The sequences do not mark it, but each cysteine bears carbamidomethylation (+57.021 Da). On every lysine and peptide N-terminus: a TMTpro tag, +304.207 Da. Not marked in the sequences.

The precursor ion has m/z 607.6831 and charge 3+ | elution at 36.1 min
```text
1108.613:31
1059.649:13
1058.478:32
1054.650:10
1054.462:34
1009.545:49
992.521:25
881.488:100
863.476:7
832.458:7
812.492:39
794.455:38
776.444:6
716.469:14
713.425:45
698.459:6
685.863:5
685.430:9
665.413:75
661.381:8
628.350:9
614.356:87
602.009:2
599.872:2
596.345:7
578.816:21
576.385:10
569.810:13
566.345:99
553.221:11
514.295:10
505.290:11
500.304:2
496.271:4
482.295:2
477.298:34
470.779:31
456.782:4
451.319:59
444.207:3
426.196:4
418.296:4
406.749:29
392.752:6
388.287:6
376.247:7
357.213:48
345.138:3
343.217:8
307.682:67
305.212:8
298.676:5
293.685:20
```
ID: ATHVVQSEVDK (almost certain)
Modifications: only the fixed ones | Calculated mass: 1820.0289 Da | Precursor error: -0.8 ppm | Backbone bonds with an ion: 10 of 10 | Protein's organism: Homo sapiens
Peak labels:
298.676	b3-H2O 2+
305.212	tag ion
307.682	b3 2+
345.138	int(QSE)
357.213	b4 2+
376.247	b1
406.749	b5 2+
444.207	int(VQSE)
451.319	y1
470.779	b6 2+
477.298	b2
496.271	y6-H2O 2+
505.290	b7-H2O 2+
514.295	b7 2+
566.345	y2
569.810	b8-H2O 2+
578.816	b8 2+
596.345	b3-H2O
602.009	p-NH3 3+
614.356	b3
628.350	b9 2+
665.413	y3
685.430	a4
685.863	b10 2+
713.425	b4
776.444	y4-H2O
794.455	y4
812.492	b5
863.476	y5-H2O
881.488	y5
992.521	y6-NH3
1009.545	y6
1108.613	y7

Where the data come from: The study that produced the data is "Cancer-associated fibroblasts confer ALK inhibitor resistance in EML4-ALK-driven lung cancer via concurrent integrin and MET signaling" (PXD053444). Sample origin: Homo sapiens. Urea lysis, reduction/alkylation, Lys-C digestion, TMTpro 16-plex labelling, pooling, high-pH reversed-phase fractionation into 24 concatenated fractions; nanoLC C18 120-min gradient, Q Exactive HF-X, top-20 DDA. Experimental condition: run type: fraction series; extract: whole proteome (no phospho-enrichment); tmt channels: vehicle (DMSO) or ALK inhibitor (AL1), monoculture or coculture with fibroblasts, 4 replicates each; fraction: 11.